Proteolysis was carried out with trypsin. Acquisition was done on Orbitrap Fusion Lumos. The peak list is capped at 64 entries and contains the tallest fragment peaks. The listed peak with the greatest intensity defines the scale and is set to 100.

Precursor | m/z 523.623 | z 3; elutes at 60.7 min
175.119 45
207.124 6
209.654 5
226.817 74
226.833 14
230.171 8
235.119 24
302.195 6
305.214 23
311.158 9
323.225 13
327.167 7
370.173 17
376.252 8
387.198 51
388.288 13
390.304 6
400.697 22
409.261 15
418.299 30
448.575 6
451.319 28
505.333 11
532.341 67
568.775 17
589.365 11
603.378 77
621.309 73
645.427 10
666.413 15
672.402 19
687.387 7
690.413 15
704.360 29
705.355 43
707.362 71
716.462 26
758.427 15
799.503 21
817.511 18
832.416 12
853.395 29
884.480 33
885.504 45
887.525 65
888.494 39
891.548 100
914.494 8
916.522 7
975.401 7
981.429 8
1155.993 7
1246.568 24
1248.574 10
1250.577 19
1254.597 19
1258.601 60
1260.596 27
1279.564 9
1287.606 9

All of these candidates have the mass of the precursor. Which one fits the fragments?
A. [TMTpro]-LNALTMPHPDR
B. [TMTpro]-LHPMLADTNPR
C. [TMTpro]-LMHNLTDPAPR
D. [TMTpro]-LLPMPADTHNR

A = [TMTpro]-LNALTMPHPDR. Tally of matched b and y ions: 10 for A, 2 for B, 2 for C and 2 for D.

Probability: 99%
Ions assigned:
603.378 → b3
621.309 → y5
532.341 → b2
387.198 → y3
175.119 → y1
418.299 → b1
853.395 → y7
716.462 → b4
305.214 → cleaved tag
799.503 → b5-H2O
817.511 → b5
370.173 → y3-NH3
311.158 → y5++
390.304 → a1